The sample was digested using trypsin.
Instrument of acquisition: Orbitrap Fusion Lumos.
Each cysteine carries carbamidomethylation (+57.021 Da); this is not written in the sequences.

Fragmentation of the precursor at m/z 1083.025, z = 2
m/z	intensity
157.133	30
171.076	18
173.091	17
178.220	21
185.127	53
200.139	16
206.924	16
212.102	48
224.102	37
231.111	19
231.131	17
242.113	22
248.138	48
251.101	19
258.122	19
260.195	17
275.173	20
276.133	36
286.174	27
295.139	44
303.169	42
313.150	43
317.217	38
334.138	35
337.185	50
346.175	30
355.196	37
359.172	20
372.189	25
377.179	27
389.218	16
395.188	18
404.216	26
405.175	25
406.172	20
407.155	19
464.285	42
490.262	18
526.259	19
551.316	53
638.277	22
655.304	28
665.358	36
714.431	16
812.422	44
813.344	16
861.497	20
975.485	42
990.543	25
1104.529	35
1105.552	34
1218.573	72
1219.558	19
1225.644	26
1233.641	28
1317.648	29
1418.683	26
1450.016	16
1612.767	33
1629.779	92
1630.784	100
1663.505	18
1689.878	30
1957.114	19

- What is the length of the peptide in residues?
  The peptide has 19 residues.

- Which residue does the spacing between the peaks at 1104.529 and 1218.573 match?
  Taking the difference yields 114.044, in agreement with asparagine (N), residue mass 114.043.

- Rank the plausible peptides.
  IATSYPNTVNEYFNSFGLK, near certain

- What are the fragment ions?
  157.133	a2
185.127	b2
260.195	y2
286.174	b3
295.139	int PNT-H2O
313.150	int PNT
317.217	y3
355.196	b4-H2O
406.172	int NSFG
407.155	int NEY
464.285	y4
526.259	int PNTVN
551.316	y5
655.304	int PNTVNE
665.358	y6
812.422	y7
975.485	y8
1104.529	y9
1218.573	y10
1317.648	y11
1418.683	y12
1612.767	y14-NH3
1629.779	y14
1630.784	y14 M+1

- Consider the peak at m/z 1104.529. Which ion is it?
  m/z 1104.529 is labelled y9, which refers to the last 9 residues (EYFNSFGLK), charge 1+.

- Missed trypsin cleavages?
  There are none.